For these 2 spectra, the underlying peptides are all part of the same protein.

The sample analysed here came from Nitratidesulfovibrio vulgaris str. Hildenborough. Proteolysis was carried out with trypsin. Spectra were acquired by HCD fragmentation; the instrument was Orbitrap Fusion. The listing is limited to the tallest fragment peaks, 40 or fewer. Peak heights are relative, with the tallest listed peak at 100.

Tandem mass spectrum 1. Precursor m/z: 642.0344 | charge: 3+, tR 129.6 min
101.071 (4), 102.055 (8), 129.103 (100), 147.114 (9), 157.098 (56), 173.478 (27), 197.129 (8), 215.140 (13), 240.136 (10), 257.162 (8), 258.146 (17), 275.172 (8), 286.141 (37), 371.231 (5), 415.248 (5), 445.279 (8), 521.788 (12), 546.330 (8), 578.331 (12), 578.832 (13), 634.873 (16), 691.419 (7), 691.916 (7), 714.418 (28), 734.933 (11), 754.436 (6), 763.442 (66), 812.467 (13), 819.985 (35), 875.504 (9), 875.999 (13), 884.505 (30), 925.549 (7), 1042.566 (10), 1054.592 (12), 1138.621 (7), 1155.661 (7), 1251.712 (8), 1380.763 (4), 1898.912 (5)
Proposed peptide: GVEIGSLLLGRDPATGLQK, probability 99%
Assigned peaks: {"101.071": "imm(Q)", "102.055": "imm(E)", "129.103": "a(2)", "147.114": "y(1)", "157.098": "b(2)", "257.162": "y(2)-H2O", "258.146": "a(3)", "275.172": "y(2)", "286.141": "b(3)", "371.231": "y(3)-NH3", "445.279": "y(4)", "521.788": "y(10)^2+", "546.330": "y(5)", "578.331": "y(11)^2+", "578.832": "y(11)^2+ isotope", "634.873": "y(12)^2+", "691.419": "y(13)^2+", "691.916": "y(13)^2+ isotope", "714.418": "y(7)", "734.933": "y(14)^2+", "754.436": "y(15)-H2O^2+", "763.442": "y(15)^2+", "819.985": "y(16)^2+", "875.504": "y(17)-H2O^2+", "875.999": "y(17)-NH3^2+", "884.505": "y(17)^2+", "1042.566": "y(10)", "1138.621": "y(11)-NH3", "1155.661": "y(11)", "1251.712": "y(12)-NH3"}

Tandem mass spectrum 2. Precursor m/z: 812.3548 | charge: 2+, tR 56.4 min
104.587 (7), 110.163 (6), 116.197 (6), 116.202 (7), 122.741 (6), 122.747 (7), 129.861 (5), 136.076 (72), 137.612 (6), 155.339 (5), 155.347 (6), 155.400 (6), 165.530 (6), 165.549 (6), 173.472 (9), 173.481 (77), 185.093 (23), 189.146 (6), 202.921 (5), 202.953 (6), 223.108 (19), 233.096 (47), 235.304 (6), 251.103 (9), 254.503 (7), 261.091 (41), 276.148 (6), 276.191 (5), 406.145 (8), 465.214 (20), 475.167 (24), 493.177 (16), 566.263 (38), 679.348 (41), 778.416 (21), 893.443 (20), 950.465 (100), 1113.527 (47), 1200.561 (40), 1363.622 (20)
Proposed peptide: EMYSYGDVLTC[Carbamidomethyl]SAK, probability 99%
Assigned peaks: {"136.076": "imm(Y)", "223.108": "internal YS-CO", "233.096": "a(2)", "251.103": "internal YS", "261.091": "b(2)", "406.145": "b(3)-H2O", "465.214": "y(4)", "493.177": "b(4)-H2O", "566.263": "y(5)", "679.348": "y(6)", "778.416": "y(7)", "893.443": "y(8)", "950.465": "y(9)", "1113.527": "y(10)", "1200.561": "y(11)", "1363.622": "y(12)"}

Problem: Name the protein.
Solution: Tryptophanase (tnaA, Q729Z3).

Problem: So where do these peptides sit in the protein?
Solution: EMYSYGDVLTCSAK (247-260), GVEIGSLLLGRDPATGLQK (383-401).

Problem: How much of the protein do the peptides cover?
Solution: Residues covered: 33; residues in the protein: 462; coverage: 7%.